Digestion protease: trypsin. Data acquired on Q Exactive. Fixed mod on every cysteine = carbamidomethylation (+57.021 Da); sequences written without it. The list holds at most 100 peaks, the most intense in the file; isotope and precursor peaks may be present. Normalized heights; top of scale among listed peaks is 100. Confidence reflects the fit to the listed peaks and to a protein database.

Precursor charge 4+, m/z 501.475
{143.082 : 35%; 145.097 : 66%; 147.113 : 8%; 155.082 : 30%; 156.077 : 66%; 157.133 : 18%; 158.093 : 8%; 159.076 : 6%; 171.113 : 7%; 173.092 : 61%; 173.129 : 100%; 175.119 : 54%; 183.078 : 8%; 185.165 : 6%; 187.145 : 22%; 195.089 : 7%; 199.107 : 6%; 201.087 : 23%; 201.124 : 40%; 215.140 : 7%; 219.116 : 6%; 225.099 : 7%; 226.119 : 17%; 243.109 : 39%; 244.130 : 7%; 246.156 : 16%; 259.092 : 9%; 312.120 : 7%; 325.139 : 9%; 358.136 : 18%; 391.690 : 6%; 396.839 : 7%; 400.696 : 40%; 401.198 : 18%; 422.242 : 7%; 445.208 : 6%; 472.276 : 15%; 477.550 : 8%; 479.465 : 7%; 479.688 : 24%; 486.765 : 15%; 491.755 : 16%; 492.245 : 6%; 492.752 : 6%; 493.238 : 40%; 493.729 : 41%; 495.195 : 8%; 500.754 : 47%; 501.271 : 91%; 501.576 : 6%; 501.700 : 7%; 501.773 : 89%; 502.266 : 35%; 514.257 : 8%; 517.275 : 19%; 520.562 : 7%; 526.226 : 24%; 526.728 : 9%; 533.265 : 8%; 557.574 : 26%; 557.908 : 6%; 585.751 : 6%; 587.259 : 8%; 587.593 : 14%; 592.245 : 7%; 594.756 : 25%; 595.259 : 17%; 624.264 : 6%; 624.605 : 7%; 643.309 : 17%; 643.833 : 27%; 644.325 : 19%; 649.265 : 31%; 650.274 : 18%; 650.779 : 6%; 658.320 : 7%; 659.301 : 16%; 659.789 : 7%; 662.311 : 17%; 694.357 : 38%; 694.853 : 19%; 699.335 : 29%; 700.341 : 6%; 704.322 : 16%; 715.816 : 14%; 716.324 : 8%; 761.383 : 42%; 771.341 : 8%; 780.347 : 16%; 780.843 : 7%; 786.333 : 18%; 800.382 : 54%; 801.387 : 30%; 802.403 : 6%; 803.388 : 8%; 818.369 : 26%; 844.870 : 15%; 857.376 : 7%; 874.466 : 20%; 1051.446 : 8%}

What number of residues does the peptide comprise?
19 residues in total.

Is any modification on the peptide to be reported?
None to report.

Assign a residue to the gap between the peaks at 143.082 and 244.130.
The spacing comes out at 101.048. That corresponds to threonine (T), residue mass 101.048.

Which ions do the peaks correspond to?
- 143.082: b2
- 156.077: y1
- 225.099: y2-H2O
- 226.119: b3-H2O
- 243.109: y2
- 244.130: b3
- 325.139: y6++
- 358.136: y3
- 396.839: y11+++
- 477.550: y13+++
- 495.195: y4
- 520.562: y14+++
- 526.226: y10++
- 526.728: y10++ iso1
- 585.751: y11-H2O++
- 587.259: y16+++
- 587.593: b17+++
- 592.245: y5
- 594.756: y11++
- 595.259: y11++ iso1
- 649.265: y6
- 650.274: y6 iso1
- 715.816: y13++
- 716.324: y13++ iso1
- 771.341: y14-H2O++
- 780.347: y14++
- 780.843: y14++ iso1
- 786.333: y7
- 844.870: y15++
- 857.376: y8
- 1051.446: y10

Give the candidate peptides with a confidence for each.
AATAEELEHGHAHGPHDSH - firm, 99%